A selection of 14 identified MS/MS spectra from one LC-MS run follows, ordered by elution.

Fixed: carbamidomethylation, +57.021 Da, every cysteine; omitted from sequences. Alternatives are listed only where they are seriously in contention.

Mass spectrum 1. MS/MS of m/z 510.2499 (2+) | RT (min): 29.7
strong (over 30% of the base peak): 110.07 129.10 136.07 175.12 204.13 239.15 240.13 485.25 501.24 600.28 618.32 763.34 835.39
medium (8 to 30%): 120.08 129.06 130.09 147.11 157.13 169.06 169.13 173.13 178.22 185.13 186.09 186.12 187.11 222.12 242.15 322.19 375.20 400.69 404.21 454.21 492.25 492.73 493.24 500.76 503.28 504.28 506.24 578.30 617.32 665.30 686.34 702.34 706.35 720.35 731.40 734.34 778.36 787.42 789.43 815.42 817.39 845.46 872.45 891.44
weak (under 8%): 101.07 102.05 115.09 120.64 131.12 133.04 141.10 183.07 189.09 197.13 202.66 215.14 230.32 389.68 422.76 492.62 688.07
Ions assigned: y1 = 175.12, y2 = 322.19, y3 = 485.25, y4 = 600.28, y5 = 763.34, y6 = 891.44, b2-H2O = 239.15, b2-NH3 = 240.13, a1 = 101.07, precursor-H2O++ = 501.24, F immonium = 120.08, Y immonium = 136.07
Best candidate: QKYDYFR 99%

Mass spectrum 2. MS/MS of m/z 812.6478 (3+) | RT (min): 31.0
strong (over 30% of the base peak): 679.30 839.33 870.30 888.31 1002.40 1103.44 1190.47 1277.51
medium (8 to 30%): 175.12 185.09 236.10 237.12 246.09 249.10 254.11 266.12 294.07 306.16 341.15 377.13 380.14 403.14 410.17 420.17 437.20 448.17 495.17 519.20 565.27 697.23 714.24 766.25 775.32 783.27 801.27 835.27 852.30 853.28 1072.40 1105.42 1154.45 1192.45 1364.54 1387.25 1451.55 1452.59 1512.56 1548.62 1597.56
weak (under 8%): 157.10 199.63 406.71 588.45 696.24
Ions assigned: y1 = 175.12, y2 = 306.16, y3 = 437.20, y4 = 565.27, y5 = 679.30, y6 = 839.33, y6++ = 420.17, y7 = 1002.40, y8 = 1103.44, y9 = 1190.47, y10 = 1277.51, y11 = 1364.54, y12 = 1451.55, y13 = 1548.62, b2 = 266.12, b6 = 714.24, b8 = 888.31, b10 = 1072.40, b2-NH3 = 249.10, b3-NH3 = 380.14, b4-NH3 = 495.17, b6-H2O = 696.24, b6-NH3 = 697.23, b7-H2O = 783.27, b8-H2O = 870.30, internal SP-CO = 157.10, internal SP = 185.09, internal SDSS = 377.13, internal CNQ = 403.14
Best candidate: QHMDSDSSPSSSSTYCNQMMR 99%

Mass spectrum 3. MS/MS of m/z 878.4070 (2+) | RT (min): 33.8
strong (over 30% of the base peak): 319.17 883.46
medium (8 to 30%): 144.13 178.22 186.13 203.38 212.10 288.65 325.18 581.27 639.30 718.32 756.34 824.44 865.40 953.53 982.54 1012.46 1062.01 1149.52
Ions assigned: y3 = 319.17, y5 = 581.27, y6 = 718.32, y7 = 865.40, y8 = 1012.46, y9 = 1149.52, y12-NH3++ = 756.34
Best candidate: LNQHNHFFHFDGSR 90%

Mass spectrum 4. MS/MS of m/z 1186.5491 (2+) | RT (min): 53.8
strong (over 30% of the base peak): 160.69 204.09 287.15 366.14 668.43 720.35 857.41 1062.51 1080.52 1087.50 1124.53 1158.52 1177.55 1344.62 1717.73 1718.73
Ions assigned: y6 = 720.35, y7 = 857.41, y9 = 1087.50, y10 = 1158.52, y11 = 1344.62, y14 = 1717.73, precursor-H2O++ = 1177.55, y14 iso1 = 1718.73
Best candidate: AKLDNLDEEWATEHACQVSR 90%

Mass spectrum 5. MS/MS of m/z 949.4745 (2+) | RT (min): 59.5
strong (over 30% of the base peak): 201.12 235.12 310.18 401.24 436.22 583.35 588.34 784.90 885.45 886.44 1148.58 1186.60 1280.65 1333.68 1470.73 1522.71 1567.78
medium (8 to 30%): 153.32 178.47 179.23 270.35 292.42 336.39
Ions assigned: y2 = 310.18, y7 = 885.45, y10 = 1186.60, y11 = 1333.68, y12 = 1470.73, y13 = 1567.78
Best candidate: DSKPHFTTVFQNSVYK 90%

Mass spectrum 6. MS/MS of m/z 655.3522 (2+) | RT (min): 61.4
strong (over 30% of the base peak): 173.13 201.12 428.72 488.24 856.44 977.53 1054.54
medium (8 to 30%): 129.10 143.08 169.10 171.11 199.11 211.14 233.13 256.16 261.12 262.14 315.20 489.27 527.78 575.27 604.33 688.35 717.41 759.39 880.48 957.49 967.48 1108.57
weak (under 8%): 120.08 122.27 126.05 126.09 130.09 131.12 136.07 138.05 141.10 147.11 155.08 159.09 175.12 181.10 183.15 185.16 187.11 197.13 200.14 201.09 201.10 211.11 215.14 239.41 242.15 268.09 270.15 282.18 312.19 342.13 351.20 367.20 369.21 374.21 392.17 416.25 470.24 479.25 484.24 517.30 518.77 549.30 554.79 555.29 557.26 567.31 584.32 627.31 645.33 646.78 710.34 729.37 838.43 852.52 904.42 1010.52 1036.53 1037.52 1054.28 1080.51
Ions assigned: y1 = 147.11, y2 = 262.14, y4 = 488.24, y5 = 575.27, y6 = 688.35, y7 = 759.39, y8 = 856.44, y8++ = 428.72, y9 = 957.49, y9++ = 479.25, y10 = 1054.54, y10++ = 527.78, y11++ = 584.32, b2 = 143.08, b3 = 256.16, y1-H2O = 129.10, y1-NH3 = 130.09, y5-H2O = 557.26, y8-H2O = 838.43, y9-H2O++ = 470.24, y10-H2O = 1036.53, y10-NH3 = 1037.52, y10-H2O++ = 518.77, internal PA-CO = 141.10, internal PA = 169.10, internal PT-CO = 171.11, internal PT-H2O = 181.10, internal LP-CO = 183.15, internal PT = 199.11, internal LP = 211.14, internal TPA = 270.15, internal ALP = 282.18, internal LPT = 312.19, internal PED = 342.13, internal PTPA = 367.20, internal PALS = 369.21, internal PTPALS = 567.31
Best candidate: AALPTPALSPEDK 99%
Probable second peptide in the scan: TVMPYISTTPAK, 2+, precursor 654.85. Ions: b2 = 201.12, y3 = 315.20, y4 = 416.25, y5 = 517.30, y6 = 604.33, y7 = 717.41, y8 = 880.48, y9 = 977.53, y10 = 1108.57

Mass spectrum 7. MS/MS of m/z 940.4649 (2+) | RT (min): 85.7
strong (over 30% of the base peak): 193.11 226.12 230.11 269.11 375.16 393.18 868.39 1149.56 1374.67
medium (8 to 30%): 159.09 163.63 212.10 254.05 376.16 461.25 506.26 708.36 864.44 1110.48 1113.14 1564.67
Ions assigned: y6 = 708.36, y7 = 868.39, y10 = 1149.56, y12 = 1374.67, b2 = 230.11, b3 = 393.18, b4 = 506.26, b2-H2O = 212.10, b3-H2O = 375.16, internal PQ = 226.12
Best candidate: QTYLPQPAICPDSVYK 90%

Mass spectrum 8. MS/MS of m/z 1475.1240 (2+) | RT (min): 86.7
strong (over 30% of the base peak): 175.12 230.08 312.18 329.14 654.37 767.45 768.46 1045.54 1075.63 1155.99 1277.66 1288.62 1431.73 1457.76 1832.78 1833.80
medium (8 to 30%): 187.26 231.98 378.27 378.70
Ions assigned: y1 = 175.12, y2 = 312.18, y5 = 654.37, y6 = 767.45, y8 = 1045.54, y10 = 1288.62, y16 = 1832.78, y20++ = 1155.99, b2 = 230.08, b3 = 329.14
Best candidate: DNVFYYGEEGGGEEDQDYDITQLHR 90%

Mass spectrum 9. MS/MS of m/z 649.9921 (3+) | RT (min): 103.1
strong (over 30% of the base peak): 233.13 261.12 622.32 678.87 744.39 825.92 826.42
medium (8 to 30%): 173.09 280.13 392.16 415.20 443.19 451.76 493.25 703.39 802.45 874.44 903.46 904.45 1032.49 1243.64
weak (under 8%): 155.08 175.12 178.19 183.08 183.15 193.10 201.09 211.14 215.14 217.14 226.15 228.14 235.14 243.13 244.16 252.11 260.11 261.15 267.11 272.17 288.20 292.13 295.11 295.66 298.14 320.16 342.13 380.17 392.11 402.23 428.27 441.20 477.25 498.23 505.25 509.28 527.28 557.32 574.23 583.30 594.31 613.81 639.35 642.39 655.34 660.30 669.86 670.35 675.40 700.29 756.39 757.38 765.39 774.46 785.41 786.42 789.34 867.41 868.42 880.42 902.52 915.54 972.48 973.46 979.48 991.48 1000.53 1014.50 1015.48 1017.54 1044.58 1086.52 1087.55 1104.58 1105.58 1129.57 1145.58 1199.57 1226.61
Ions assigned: y1 = 175.12, y2 = 272.17, y3 = 428.27, y4 = 557.32, y6++ = 402.23, y7 = 902.52, y7++ = 451.76, y8 = 1017.54, y8++ = 509.28, y10 = 1243.64, y10++ = 622.32, y11++ = 678.87, y12++ = 744.39, y13++ = 825.92, y14++ = 874.44, y14+++ = 583.30, b2 = 201.09, b3 = 298.14, y5-NH3 = 639.35, y6-NH3 = 786.42, y9-NH3 = 1129.57, y10-NH3 = 1226.61, y10-NH3++ = 613.81, y11-H2O++ = 669.86, y11-NH3++ = 670.35, b2-H2O = 183.08, b3-H2O = 280.13, b4-H2O = 443.19, b5-H2O = 574.23, a2 = 173.09, internal LP-CO = 183.15, internal LP = 211.14, internal PY-CO = 233.13, internal PY = 261.12, internal YM-CO = 267.11, internal YM = 295.11, internal PED = 342.13, internal PYM = 392.16, internal PEDV = 441.20, internal PYML = 505.25, y13++ iso1 = 826.42
Best candidate: EAPYMLPEDVFVERPR 99%

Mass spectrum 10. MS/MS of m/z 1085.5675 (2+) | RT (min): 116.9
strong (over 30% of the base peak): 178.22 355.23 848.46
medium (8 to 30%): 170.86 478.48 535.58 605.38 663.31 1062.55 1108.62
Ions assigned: y5 = 663.31, b4 = 355.23, b6 = 605.38, b8 = 848.46, b10 = 1108.62
Best candidate: AVLALHQDLFSLAQQCIDK 90%

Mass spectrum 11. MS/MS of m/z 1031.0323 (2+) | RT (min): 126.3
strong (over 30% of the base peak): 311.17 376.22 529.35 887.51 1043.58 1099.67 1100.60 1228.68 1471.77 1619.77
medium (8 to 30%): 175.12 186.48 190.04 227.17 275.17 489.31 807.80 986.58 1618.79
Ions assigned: y1 = 175.12, y4 = 529.35, y8 = 986.58, y9 = 1043.58, y10 = 1100.60, y11 = 1228.68, y13 = 1471.77, b2 = 227.17
Best candidate: LLFSEDQQGGSLEQLLQR 90%

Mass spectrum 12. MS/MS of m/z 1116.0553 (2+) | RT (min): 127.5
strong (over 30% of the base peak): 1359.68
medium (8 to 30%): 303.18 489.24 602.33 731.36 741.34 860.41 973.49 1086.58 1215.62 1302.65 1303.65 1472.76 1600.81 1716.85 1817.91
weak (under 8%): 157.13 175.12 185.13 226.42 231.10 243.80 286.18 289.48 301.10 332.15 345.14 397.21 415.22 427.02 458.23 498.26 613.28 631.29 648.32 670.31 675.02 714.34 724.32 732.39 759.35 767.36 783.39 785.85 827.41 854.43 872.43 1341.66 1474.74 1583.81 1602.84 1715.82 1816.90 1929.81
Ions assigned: y1 = 175.12, y2 = 303.18, y4 = 489.24, y5 = 602.33, y6 = 731.36, y7 = 860.41, y8 = 973.49, y9 = 1086.58, y10 = 1215.62, y11 = 1302.65, y12 = 1359.68, y13 = 1472.76, y14 = 1600.81, y15 = 1715.82, y16 = 1816.90, b2 = 185.13, b3 = 286.18, b4 = 415.22, b6 = 631.29, b7 = 759.35, b8 = 872.43, y6-NH3 = 714.34, y12-H2O = 1341.66, y14-NH3 = 1583.81, b4-H2O = 397.21, b5-H2O = 498.26, b6-H2O = 613.28, b7-H2O = 741.34, b8-H2O = 854.43, a2 = 157.13, internal TE = 231.10, internal TDQ = 345.14, internal TDQI = 458.23, y11 iso1 = 1303.65, y16 iso1 = 1817.91
Best candidate: IATETDQIGSEIIEELGEQR 99%

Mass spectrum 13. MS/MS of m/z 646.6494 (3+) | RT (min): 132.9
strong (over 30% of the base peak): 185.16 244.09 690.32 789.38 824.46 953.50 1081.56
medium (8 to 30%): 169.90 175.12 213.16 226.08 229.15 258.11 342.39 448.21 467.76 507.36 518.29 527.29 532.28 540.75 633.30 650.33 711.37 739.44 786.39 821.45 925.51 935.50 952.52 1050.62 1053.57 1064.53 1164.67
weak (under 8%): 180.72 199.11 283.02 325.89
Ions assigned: y1 = 175.12, y4 = 448.21, y6 = 633.30, y7 = 690.32, y8 = 789.38, b2 = 244.09, b7 = 786.39, b2-H2O = 226.08
Best candidate: DQLQGMLYSLVGGQGSER 90%

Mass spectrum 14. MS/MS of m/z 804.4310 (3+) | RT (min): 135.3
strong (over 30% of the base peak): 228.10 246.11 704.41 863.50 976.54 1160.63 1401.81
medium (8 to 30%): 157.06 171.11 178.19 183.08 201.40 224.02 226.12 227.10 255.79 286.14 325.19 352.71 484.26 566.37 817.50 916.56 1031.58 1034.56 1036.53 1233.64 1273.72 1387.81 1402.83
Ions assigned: y6 = 704.41, y6++ = 352.71, y7 = 817.50, y8 = 916.56, y9 = 1031.58, y10 = 1160.63, y11 = 1273.72, y12 = 1401.81, y15++ = 863.50, y17++ = 976.54, b3 = 246.11, b2-H2O = 157.06, b3-H2O = 228.10, b12-H2O = 1233.64, internal AV = 171.11, internal PQ = 226.12, internal PE = 227.10, internal AVD = 286.14, internal PQV = 325.19
Best candidate: SSAVDPEPQVKLEDVLPLAFTR 90%

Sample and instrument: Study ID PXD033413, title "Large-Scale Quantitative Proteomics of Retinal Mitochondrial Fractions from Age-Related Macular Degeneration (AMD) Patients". Sample from Homo sapiens. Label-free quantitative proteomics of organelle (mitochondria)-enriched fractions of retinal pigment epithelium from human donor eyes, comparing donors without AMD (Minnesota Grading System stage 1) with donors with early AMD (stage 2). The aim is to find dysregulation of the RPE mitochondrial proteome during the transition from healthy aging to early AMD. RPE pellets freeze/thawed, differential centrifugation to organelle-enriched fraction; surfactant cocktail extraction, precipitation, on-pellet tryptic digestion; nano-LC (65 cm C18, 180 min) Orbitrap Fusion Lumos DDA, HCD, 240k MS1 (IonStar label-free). Recorded for this sample: material: retinal pigment epithelium, organelle-enriched fraction; clinical group: no AMD (Minnesota Grading System stage 1). The digest was prepared with trypsin. Which instrument? Orbitrap Fusion Lumos.